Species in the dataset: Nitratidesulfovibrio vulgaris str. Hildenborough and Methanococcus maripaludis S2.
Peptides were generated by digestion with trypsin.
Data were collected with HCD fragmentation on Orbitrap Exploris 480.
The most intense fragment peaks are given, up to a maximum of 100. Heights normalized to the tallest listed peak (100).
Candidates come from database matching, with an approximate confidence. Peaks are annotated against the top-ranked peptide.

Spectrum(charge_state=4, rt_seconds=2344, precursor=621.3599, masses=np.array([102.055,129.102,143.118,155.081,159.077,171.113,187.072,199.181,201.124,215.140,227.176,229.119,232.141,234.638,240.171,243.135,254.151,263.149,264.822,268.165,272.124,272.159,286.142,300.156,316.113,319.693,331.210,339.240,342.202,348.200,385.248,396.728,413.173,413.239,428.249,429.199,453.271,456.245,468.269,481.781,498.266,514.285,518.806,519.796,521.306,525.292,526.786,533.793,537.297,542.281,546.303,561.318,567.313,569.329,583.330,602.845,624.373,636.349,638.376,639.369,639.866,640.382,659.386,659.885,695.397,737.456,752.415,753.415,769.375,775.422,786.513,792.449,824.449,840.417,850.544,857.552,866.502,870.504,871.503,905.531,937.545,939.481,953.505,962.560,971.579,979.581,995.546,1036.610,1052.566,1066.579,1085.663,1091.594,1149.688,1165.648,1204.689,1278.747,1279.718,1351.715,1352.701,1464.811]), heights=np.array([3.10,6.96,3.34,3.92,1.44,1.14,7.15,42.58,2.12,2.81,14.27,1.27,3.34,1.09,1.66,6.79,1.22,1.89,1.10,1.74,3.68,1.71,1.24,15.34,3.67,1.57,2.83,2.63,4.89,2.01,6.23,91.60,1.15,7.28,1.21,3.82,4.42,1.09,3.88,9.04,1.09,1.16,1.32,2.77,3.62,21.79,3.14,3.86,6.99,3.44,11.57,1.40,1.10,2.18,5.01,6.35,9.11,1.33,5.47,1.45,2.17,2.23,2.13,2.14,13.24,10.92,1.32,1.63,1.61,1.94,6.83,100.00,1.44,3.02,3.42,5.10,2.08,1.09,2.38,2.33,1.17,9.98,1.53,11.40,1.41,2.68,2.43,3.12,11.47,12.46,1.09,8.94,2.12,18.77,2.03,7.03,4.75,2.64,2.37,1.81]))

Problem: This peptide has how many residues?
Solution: Residue count: 24.

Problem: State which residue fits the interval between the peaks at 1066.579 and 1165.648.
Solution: That is a gap of 99.069, so it matches valine (V) (residue mass 99.068).

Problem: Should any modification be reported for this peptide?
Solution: No, there is none to report.

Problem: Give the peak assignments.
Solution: 232.14 y2, 331.21 y3, 468.27 y4, 234.64 y4 2+, 525.29 y5, 263.15 y5 2+, 638.38 y6, 319.69 y6 2+, 695.40 y7, 348.20 y7 2+, 792.45 y8, 396.73 y8 2+, 264.82 y8 3+, 905.53 y9, 453.27 y9 2+, 962.56 y10, 481.78 y10 2+, 1091.59 y11, 546.30 y11 2+, 1204.69 y12, 602.85 y12 2+, 659.39 y13 2+, 227.18 b2, 342.20 b3, 413.24 b4, 542.28 b5, 752.42 b7, 995.55 b9, 1066.58 b10, 533.79 b10 2+, 1165.65 b11, 583.33 b11 2+, 1278.75 b12, 639.87 b12 2+, 775.42 y8-NH3, 537.30 y11-H2O 2+, 199.18 a2, 385.25 a4, 514.29 a5, 143.12 int AV-CO, 155.08 int PG, 159.08 int DA-CO, 171.11 int AV, 187.07 int DA, 201.12 int ID-CO, 215.14 int IE-CO, 229.12 int ID, 243.14 int IE, 268.17 int GLP, 286.14 int DAV, 300.16 int IDA, 316.11 int DAE, 339.24 int PLK, 428.25 int LKDA, 429.20 int IDAE, 561.32 int PGIGHV, 624.37 int PLKDAV, 102.06 E immonium, 659.89 y13 2+ 13C

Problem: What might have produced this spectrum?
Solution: LIDAEPLKDAVLIEGLPGIGHVGR
Certainty: very strong, 99%

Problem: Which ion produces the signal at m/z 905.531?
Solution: At m/z 905.531: y9, corresponding to the last 9 residues (LPGIGHVGR), charge 1+.

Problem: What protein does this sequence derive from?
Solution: Proteasome assembly chaperone family protein (MMP1611, Q6LWU3, Methanococcus maripaludis), residues 9 to 32.

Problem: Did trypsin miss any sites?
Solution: Yes: after K8 (1 in all).